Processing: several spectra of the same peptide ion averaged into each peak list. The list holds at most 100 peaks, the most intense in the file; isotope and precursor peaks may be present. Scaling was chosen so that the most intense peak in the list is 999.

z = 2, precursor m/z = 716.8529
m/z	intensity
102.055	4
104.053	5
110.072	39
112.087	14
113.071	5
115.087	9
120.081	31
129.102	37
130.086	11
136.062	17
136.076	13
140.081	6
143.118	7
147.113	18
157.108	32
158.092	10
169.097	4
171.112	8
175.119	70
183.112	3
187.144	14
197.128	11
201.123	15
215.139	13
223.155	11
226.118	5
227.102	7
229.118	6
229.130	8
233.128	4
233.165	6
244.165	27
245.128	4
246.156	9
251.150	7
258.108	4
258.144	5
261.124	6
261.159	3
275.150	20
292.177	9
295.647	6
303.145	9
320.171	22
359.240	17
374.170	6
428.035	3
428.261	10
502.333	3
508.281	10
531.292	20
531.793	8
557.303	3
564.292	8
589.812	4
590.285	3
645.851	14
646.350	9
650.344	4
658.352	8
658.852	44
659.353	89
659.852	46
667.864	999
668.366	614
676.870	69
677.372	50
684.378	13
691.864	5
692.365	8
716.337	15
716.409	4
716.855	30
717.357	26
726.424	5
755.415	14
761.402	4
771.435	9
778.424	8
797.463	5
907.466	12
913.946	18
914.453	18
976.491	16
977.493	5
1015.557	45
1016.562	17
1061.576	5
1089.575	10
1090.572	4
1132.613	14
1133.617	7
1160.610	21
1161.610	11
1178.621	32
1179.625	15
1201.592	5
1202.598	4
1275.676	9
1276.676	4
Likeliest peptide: RYPFLTES(ph)LAR - very strong
Formula: C62H98N17O20P; Theoretical neutral mass: 1431.6912 Da; Source protein: Aerobic glycerol-3-phosphate dehydrogenase (glpD, P13035); Location: 405-415; Taxon: Escherichia coli
What each peak is:
y1 +R: 175.119
y2 +A: 246.156
y3 +L: 359.240
b2 +RY: 320.171
b4 +PF: 564.292
b6 +LT: 778.424
b7 +E: 907.466
y1-H2O: 157.108
y1-NH3: 158.092
y2-NH3: 229.130
y4-H3PO4: 428.261
y5-H3PO4: 557.303
y6-H3PO4: 658.352
y7-H3PO4: 771.435
y9-H3PO4: 1015.557
y9-H3PO4²⁺: 508.281
y10-H3PO4: 1178.621
y10-H3PO4²⁺: 589.812
b2-NH3: 303.145
b5-H2O: 659.353
b6-NH3: 761.402
b8-H3PO4: 976.491
b9-H3PO4: 1089.575
b10-H3PO4: 1160.610
a2: 292.177
prec-H3PO4²⁺: 667.864
prec²⁺: 716.855
LT-CO internal: 187.144
LT-H2O internal: 197.128
LT internal: 215.139
YP-CO internal: 233.128
FL-CO internal: 233.165
PF internal: 245.128
YP internal: 261.124
FL internal: 261.159
immonium E: 102.055
immonium R-NH3: 112.087
immonium F: 120.081
immonium Y: 136.076
prec-H3PO4²⁺ isotope: 668.366
prec²⁺ isotope: 717.357
b8-H3PO4 isotope: 977.493
y9-H3PO4 isotope: 1016.562
b9-H3PO4 isotope: 1090.572
b10-H3PO4 isotope: 1161.610
y10-H3PO4 isotope: 1179.625

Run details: Origin (species): Escherichia coli. Fragmentation: HCD.